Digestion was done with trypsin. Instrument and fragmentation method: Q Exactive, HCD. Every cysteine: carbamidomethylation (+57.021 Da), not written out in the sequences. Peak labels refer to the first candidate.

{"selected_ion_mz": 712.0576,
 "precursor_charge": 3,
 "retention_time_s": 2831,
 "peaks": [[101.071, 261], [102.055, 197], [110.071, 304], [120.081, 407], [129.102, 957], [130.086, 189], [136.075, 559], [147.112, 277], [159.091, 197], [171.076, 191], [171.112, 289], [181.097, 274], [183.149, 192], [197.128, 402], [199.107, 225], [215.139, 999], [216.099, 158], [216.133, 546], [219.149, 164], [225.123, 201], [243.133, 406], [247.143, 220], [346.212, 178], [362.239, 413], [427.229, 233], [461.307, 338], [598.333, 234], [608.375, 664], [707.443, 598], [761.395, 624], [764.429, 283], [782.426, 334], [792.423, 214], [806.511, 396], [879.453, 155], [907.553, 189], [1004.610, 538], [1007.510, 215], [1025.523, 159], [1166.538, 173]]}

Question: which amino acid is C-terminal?
Lysine, K.

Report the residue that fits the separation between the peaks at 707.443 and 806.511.
The residue mass of valine (V) is 99.068, which matches the gap of 99.068.

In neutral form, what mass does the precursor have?
2133.151 Da, found by subtracting 1.00728 from the m/z and multiplying the difference by 3.

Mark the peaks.
y1 at 147.112; y3 at 362.239; y4 at 461.307; y5 at 608.375; y6 at 707.443; y7 at 806.511; y8 at 907.553; y9 at 1004.610; b2 at 243.133; y1-H2O at 129.102; y1-NH3 at 130.086; b2-H2O at 225.123; a1 at 102.055; a2 at 215.139; int. PT-CO at 171.112; int. PT-H2O at 181.097; int. PT at 199.107; int. SQ at 216.099; int. SK at 216.133; int. VF-CO at 219.149; int. VF at 247.143; int. VVF at 346.212; Imm-Q at 101.071; Imm-F at 120.081

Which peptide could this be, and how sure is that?
ELLNSMNISQPTVVFVSKK, high, 99%

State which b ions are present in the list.
b2.

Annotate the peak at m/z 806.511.
m/z 806.511 corresponds to y7, i.e. the last 7 residues (VVFVSKK), charge 1+.